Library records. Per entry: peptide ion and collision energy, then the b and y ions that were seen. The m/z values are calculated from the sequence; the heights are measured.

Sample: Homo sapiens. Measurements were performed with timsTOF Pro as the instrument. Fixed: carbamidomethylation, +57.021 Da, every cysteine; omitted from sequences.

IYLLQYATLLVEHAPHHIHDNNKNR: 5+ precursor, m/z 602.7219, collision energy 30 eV
277.155 | 999 <b2+>
390.239 | 696 <b3+>
449.218 | 647 <y7++>
531.300 | 705 <y4+>
574.289 | 852 <y9++>
631.381 | 980 <b5+>
645.343 | 264 <y5+>
691.345 | 255 <y11++>
726.864 | 941 <y12++>
760.370 | 627 <y6+>
794.445 | 313 <b6+>
795.393 | 784 <y13++>
859.915 | 843 <y14++>
897.429 | 823 <y7+>
1108.575 | 921 <y19++>

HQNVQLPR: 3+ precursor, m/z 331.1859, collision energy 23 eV
266.125 | 581 <b2+>
272.172 | 999 <y2+>
304.151 | 569 <b5++>
360.693 | 517 <b6++>
380.168 | 372 <b3+>
385.256 | 436 <y3+>
479.236 | 401 <b4+>
513.314 | 192 <y4+>
607.295 | 587 <b5+>

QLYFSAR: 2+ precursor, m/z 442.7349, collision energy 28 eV
333.188 | 722 <y3+>
405.213 | 220 <b3+>
480.257 | 492 <y4+>
643.320 | 999 <y5+>
756.404 | 521 <y6+>

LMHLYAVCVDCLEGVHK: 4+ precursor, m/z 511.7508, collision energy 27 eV
284.172 | 422 <y2+>
382.191 | 402 <b3+>
383.240 | 577 <y3+>
440.262 | 664 <y4+>
479.227 | 999 <y8++>
495.275 | 275 <b4+>
528.761 | 577 <y9++>
569.304 | 764 <y5+>
608.776 | 329 <y10++>
658.338 | 557 <b5+>
682.388 | 691 <y6+>
729.375 | 389 <b6+>
775.361 | 583 <y13++>
828.444 | 362 <b7+>
842.419 | 302 <y7+>
957.446 | 449 <y8+>

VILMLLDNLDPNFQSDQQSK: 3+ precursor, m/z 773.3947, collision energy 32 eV
213.160 | 111 <b2+>
234.145 | 111 <y2+>
326.244 | 455 <b3+>
362.203 | 106 <y3+>
410.693 | 165 <y7++>
457.284 | 513 <b4+>
484.228 | 349 <y8++>
490.262 | 183 <y4+>
541.249 | 113 <y9++>
570.368 | 450 <b5+>
589.775 | 999 <y10++>
605.289 | 284 <y5+>
647.289 | 170 <y11++>
683.452 | 442 <b6+>
692.321 | 971 <y6+>
703.831 | 142 <y12++>
760.852 | 140 <y13++>
798.479 | 148 <b7+>
818.366 | 82 <y14++>
820.380 | 456 <y7+>
874.908 | 143 <y15++>
912.522 | 244 <b8+>
931.450 | 151 <y16++>
967.448 | 196 <y8+>
996.970 | 74 <y17++>
1025.606 | 165 <b9+>
1053.512 | 96 <y18++>
1081.491 | 148 <y9+>
1140.633 | 228 <b10+>
1178.544 | 227 <y10+>
1293.571 | 116 <y11+>
1351.729 | 79 <b12+>
1520.698 | 37 <y13+>

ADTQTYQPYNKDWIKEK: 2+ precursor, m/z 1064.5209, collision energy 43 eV
404.250 | 999 <y3+>
808.347 | 520 <b7+>
946.536 | 223 <y7+>
1223.642 | 385 <y9+>
1320.695 | 331 <y10+>

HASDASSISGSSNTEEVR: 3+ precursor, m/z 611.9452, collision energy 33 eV
274.187 | 727 <y2+>
411.162 | 559 <b4+>
482.199 | 248 <b5+>
532.273 | 496 <y4+>
533.244 | 440 <y10++>
569.231 | 471 <b6+>
633.320 | 679 <y5+>
656.263 | 999 <b7+>
747.363 | 431 <y6+>
834.395 | 384 <y7+>
921.427 | 408 <y8+>
978.449 | 839 <y9+>
1065.481 | 679 <y10+>

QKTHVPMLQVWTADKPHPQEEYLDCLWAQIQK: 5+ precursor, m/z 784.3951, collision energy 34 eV
257.161 | 284 <b2+>
275.171 | 279 <y2+>
358.208 | 436 <b3+>
387.219 | 543 <y6++>
388.255 | 299 <y3+>
443.761 | 441 <y7++>
468.260 | 529 <b8++>
495.267 | 338 <b4+>
516.314 | 186 <y4+>
523.776 | 411 <y8++>
532.289 | 421 <b9++>
581.290 | 519 <y9++>
587.351 | 999 <y5+>
594.336 | 137 <b5+>
674.863 | 362 <b11++>
725.387 | 622 <b12++>
773.430 | 353 <y6+>
783.885 | 568 <y12++>
882.467 | 211 <b15++>
886.515 | 215 <y7+>
1029.491 | 372 <y16++>
1046.545 | 279 <y8+>
1161.572 | 220 <y9+>
1162.640 | 181 <b10+>
1379.194 | 225 <b23++>

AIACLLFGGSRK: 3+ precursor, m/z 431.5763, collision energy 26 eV
439.266 | 521 <y8++>
447.267 | 507 <y4+>
504.289 | 999 <y5+>
529.280 | 899 <b5+>
651.357 | 428 <y6+>
764.441 | 685 <y7+>
877.525 | 435 <y8+>